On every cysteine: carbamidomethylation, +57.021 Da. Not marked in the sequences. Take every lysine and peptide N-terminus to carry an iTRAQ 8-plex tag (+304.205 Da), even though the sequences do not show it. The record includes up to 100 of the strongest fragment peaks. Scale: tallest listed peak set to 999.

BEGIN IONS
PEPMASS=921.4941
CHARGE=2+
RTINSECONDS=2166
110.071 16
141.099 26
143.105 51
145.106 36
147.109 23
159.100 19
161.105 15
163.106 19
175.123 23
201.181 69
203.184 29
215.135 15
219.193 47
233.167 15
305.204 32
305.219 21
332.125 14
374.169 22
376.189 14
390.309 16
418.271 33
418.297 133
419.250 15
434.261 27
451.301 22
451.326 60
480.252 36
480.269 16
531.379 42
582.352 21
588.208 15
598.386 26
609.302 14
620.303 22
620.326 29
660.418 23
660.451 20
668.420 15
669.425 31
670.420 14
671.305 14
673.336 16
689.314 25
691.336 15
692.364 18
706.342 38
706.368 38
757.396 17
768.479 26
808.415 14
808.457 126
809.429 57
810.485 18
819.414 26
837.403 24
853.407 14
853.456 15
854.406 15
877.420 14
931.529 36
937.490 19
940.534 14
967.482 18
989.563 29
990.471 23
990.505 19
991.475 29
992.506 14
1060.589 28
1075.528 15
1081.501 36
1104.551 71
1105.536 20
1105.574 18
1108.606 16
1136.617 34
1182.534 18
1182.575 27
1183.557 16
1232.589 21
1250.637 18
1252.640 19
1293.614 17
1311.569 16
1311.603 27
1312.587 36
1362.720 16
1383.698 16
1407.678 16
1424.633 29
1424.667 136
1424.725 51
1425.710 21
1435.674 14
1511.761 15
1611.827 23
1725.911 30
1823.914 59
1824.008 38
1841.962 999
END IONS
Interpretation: LLETNNFPEFTGR
Confidence: almost certain
Runners-up: -
PTMs: only the fixed ones; Calculated mass: 1840.9626 Da; Bond coverage: 9 of 12; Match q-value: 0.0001
Identified fragments:
m/z 390.31: a1
m/z 418.30: b1
m/z 480.25: y4
m/z 531.38: b2
m/z 609.30: y5
m/z 660.42: b3
m/z 689.31: y6-NH3
m/z 706.34: y6
m/z 853.41: y7
m/z 854.41: y7 isotope
m/z 967.48: y8
m/z 989.56: b6
m/z 1081.50: y9
m/z 1136.62: b7
m/z 1182.53: y10
m/z 1311.60: y11
m/z 1362.72: b9
m/z 1407.68: y12-NH3
m/z 1424.67: y12
m/z 1841.96: parent

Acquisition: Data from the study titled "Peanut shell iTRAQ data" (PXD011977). The sample derives from Arachis hypogaea. Digestion enzyme: trypsin. The mass spectrometer was TripleTOF 5600.